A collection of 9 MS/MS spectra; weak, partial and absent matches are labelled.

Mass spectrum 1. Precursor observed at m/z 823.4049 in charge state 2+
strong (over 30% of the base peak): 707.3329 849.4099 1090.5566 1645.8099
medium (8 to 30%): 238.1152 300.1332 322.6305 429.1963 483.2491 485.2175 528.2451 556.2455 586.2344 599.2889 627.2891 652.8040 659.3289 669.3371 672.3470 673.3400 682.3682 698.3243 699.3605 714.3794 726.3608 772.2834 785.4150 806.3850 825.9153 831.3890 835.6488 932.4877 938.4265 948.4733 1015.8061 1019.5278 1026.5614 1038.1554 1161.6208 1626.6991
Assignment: AAGGPMAAAVAAPSAGM(ox)TK [very likely, 90%]
What each peak is: 707.3329 = y7; 849.4099 = y9; 948.4733 = y10; 1019.5278 = y11; 1090.5566 = y12; 485.2175 = b6; 556.2455 = b7; 627.2891 = b8; 698.3243 = b9; 714.3794 = y8-CH4SO; 785.4150 = y9-CH4SO; 831.3890 = y9-H2O

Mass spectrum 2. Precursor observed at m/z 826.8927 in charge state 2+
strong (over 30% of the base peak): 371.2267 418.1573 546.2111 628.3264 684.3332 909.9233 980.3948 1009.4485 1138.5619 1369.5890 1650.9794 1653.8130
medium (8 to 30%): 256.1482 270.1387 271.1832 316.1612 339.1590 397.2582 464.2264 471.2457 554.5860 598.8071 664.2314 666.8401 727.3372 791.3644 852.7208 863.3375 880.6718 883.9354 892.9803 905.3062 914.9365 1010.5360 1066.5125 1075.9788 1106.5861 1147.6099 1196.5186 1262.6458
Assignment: GLISSWGDMEIMWK [very likely, 90%]
What each peak is: 464.2264 = y3; 1009.4485 = y8; 1369.5890 = y11; 371.2267 = b4; 316.1612 = y2-NH3

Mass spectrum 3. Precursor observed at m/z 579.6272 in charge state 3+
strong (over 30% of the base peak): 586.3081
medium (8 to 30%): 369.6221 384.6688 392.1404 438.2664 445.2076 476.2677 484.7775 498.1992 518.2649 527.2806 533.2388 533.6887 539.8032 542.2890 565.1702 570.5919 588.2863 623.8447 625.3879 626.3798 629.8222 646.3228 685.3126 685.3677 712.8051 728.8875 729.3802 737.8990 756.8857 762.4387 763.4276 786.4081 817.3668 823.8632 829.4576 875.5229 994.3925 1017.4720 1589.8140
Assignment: FDEVNEQLHHSLIR [near certain, 99%]
What each peak is: 625.3879 = y5; 762.4387 = y6; 875.5229 = y7; 438.2664 = y7²⁺; 623.8447 = y10²⁺; 737.8990 = y12²⁺; 1589.8140 = y13; 392.1404 = b3; 728.8875 = y12-H2O²⁺; 729.3802 = y12-NH3²⁺; 786.4081 = y13-H2O²⁺

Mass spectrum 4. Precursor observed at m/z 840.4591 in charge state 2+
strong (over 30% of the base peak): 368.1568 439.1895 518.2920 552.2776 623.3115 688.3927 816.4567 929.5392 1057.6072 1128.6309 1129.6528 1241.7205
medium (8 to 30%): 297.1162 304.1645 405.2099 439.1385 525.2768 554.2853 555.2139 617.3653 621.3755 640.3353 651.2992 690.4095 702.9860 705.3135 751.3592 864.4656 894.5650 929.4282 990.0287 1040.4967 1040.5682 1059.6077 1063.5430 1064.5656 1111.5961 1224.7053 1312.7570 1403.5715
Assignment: (pyro)-QGQAALAQLQAVLTER [near certain, 99%]
What each peak is: 304.1645 = y2; 405.2099 = y3; 518.2920 = y4; 617.3653 = y5; 688.3927 = y6; 816.4567 = y7; 929.5392 = y8; 1057.6072 = y9; 1128.6309 = y10; 1241.7205 = y11; 621.3755 = y11²⁺; 1312.7570 = y12; 297.1162 = b3; 368.1568 = b4; 439.1895 = b5; 552.2776 = b6; 623.3115 = b7; 751.3592 = b8; 864.4656 = b9; 1063.5430 = b11; 1040.5682 = y9-NH3; 1111.5961 = y10-NH3; 1224.7053 = y11-NH3

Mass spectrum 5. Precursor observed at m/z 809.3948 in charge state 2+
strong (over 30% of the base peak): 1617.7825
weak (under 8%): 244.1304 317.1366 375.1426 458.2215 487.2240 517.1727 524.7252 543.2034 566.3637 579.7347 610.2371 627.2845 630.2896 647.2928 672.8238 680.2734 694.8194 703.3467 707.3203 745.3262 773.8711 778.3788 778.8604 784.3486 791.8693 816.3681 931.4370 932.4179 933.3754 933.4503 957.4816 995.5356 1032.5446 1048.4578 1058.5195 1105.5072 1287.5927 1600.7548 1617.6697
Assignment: KTTLQDFHLDEDR [very likely, 90%]
What each peak is: 647.2928 = y5; 784.3486 = y6; 931.4370 = y7; 1287.5927 = y10; 694.8194 = y11²⁺; 1617.7825 = prec

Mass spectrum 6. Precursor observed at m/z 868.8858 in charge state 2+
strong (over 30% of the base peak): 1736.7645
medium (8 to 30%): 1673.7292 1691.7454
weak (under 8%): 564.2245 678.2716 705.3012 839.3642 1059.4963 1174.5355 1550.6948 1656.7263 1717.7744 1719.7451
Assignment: RPGSC(cam)FPEKNPC(cam)C(cam)K [toss-up, 60%]
What each peak is: 564.2245 = y4; 678.2716 = y5; 705.3012 = b6; 1059.4963 = b9; 1736.7645 = prec

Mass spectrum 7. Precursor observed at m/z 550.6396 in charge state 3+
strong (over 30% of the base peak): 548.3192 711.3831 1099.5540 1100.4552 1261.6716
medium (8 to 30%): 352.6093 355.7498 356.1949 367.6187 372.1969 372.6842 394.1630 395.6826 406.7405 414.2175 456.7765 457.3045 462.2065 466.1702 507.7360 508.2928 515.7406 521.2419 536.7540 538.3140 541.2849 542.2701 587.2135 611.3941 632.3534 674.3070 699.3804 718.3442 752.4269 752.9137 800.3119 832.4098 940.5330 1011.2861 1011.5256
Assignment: FLKHLNSVYLKC(cam)K [very likely, 90%]
What each peak is: 548.3192 = y4; 711.3831 = y5; 356.1949 = y5²⁺; 1011.5256 = y8; 1261.6716 = y10

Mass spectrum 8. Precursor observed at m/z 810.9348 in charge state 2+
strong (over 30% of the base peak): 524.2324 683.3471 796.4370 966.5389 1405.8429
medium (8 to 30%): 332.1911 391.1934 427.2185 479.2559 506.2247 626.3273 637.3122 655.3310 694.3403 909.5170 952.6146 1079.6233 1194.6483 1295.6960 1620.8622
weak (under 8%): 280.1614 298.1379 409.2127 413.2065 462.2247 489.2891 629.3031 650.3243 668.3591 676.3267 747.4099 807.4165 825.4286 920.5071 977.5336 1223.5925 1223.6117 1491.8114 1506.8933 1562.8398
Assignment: EPVTDIGLLGFFQGK [near certain, 99%]
What each peak is: 332.1911 = y3; 479.2559 = y4; 626.3273 = y5; 683.3471 = y6; 796.4370 = y7; 909.5170 = y8; 966.5389 = y9; 1079.6233 = y10; 1194.6483 = y11; 1295.6960 = y12; 1491.8114 = y14; 427.2185 = b4; 655.3310 = b6; 825.4286 = b8; 409.2127 = b4-H2O; 524.2324 = b5-H2O; 637.3122 = b6-H2O; 694.3403 = b7-H2O; 807.4165 = b8-H2O; 920.5071 = b9-H2O; 977.5336 = b10-H2O; 1620.8622 = prec

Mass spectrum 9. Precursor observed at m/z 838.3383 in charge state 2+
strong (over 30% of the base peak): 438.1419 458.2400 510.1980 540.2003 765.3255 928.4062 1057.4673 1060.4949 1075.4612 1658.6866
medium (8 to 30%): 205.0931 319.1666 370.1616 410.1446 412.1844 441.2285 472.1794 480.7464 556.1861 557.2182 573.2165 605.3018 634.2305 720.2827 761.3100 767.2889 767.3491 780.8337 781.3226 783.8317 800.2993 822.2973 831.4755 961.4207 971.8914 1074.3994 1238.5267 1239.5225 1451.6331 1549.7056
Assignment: GGYC(cam)YFYC(cam)FSSHK [near certain, 99%]
What each peak is: 458.2400 = y4; 605.3018 = y5; 765.3255 = y6; 928.4062 = y7; 1075.4612 = y8; 1238.5267 = y9; 781.3226 = y11²⁺; 438.1419 = b4; 1057.4673 = y8-H2O; 410.1446 = a4; 634.2305 = int(YC(cam)YF); 1239.5225 = y9 iso1

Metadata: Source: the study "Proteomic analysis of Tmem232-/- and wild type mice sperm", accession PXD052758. The sample was prepared from Mus musculus. Peptides were generated by digestion with trypsin. Recorded on timsTOF Pro. Where isotope peaks gave a fragment's charge, it was converted to its singly charged m/z.